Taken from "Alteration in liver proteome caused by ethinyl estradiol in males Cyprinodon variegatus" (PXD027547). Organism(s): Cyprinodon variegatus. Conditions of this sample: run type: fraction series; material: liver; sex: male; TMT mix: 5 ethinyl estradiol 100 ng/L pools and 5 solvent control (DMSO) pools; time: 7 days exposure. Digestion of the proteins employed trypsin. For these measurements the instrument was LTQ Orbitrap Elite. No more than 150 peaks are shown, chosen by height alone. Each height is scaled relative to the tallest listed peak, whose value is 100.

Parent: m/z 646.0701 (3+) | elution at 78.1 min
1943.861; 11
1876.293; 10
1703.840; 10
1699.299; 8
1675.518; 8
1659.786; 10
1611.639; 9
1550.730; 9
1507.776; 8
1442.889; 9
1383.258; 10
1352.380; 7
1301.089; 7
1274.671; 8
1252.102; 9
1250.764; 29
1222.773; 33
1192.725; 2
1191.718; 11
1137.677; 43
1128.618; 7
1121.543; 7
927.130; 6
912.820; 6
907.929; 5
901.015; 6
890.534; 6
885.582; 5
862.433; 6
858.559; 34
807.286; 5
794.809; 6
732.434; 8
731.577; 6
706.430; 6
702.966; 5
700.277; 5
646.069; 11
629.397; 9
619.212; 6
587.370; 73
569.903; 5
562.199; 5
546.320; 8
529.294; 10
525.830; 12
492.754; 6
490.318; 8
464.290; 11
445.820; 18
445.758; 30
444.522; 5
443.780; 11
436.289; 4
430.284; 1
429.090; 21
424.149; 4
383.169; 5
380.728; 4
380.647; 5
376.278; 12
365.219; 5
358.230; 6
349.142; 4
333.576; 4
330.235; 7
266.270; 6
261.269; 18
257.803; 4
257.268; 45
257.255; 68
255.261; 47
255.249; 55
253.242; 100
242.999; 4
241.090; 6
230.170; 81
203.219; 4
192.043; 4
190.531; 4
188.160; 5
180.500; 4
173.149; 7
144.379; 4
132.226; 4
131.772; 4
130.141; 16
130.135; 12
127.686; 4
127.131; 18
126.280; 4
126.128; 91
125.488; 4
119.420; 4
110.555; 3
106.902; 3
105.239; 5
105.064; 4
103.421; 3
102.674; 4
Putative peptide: (tmt)-GAGNK(tmt)PPGLVPNK(tmt)
Estimated probability: 99%
Formula: C79[13C]12H153N20[15N]3O22; Monoisotopic mass: 1935.1874 Da; Explained intensity: 35%; Cleavages seen: 8 of 12; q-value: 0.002; Protein: Glutathione S-transferase kappa (A0A3Q2C6M4); Observed mass: 1935.188 Da; Cleavage: one end was not made by the enzyme; Order taken from the database: G1-A2, G3-N4, P6-G8
What each peak is:
ion	m/z
reporter ion	126.13
intact tag	230.17
y3	587.37
b8	1137.68
a9	1222.77
b9	1250.76
reporter ion	127.13
reporter ion	130.14
y8(2+)	525.83
reporter ion	130.14
y1	376.28
parent(3+)	646.07
b5(2+)	443.78
b4	529.29
y2	490.32
a2	330.24
b2	358.23